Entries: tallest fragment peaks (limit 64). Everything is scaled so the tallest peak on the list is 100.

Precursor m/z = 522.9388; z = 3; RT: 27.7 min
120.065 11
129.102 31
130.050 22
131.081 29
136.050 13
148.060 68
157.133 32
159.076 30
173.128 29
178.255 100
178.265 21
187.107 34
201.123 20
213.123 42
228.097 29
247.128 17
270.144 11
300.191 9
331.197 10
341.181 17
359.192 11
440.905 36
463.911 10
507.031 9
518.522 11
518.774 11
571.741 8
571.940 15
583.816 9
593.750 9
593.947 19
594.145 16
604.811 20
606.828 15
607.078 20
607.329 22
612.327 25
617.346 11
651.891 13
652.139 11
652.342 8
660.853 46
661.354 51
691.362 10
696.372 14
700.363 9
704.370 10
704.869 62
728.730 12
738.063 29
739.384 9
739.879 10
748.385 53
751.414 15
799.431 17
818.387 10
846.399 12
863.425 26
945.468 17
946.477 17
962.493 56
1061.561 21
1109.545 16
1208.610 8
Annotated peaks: [(130.050, "y1-H2O"), (131.081, "a2"), (148.060, "y1"), (159.076, "b2"), (228.097, "b3-H2O"), (247.128, "y2"), (300.191, "internal SIV"), (331.197, "a4"), (341.181, "b4-H2O"), (359.192, "b4"), (604.811, "y10++"), (661.354, "y11++"), (704.869, "y12++"), (739.384, "y13-H2O++"), (739.879, "y13-NH3++"), (748.385, "y13++"), (818.387, "y7"), (946.477, "y8"), (1109.545, "y9"), (1208.610, "y10")]
Best hit: ASSIVYKKEGEQVE
Assignment confidence: 0.99
Modified residues: none
Molecular formula: C68H111N17O25
Calculated monoisotopic mass: 1565.7937 Da
Precursor error: +0.6 ppm
Backbone bonds with an ion: 9 of 13
Source protein: T-cell surface glycoprotein CD4 (CD4, P01730)
Protein positions: 207-220
Residues the ladder does not order: K8-Q12

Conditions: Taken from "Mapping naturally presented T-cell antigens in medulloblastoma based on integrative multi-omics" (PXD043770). This sample is of Homo sapiens origin. The sample: material: brain tumor tissue; clinical group: medulloblastoma; extract: HLA class II immunoprecipitation (Tü39 and L243). Prep note: protease digestion skipped. The instrument was Orbitrap Fusion Lumos, and the fragmentation method was HCD.